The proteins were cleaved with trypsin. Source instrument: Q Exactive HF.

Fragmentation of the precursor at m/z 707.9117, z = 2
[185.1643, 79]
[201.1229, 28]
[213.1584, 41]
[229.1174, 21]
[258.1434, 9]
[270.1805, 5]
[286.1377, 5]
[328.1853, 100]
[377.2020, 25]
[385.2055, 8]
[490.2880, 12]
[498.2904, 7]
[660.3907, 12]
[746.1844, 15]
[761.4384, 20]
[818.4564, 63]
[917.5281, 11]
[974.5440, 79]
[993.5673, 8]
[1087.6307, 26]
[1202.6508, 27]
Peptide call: VLDIGVGTGLLTEK
Probability: 99%
Theoretical neutral mass: 1413.8079 Da; Precursor mass error: +0.7 ppm; Backbone bonds with an ion: 9 of 13; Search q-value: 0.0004
Marked peaks:
328.1853	b3+
185.1643	a2+
974.5440	y10+
818.4564	y8+
213.1584	b2+
201.1229	internal LD-CO
1202.6508	y12+
1087.6307	y11+
377.2020	y3+
229.1174	internal LD
761.4384	y7+
490.2880	y4+
660.3907	y6+
917.5281	y9+
258.1434	y2-H2O+
385.2055	internal DIGV
498.2904	b5+
286.1377	internal DIG
270.1805	internal IGV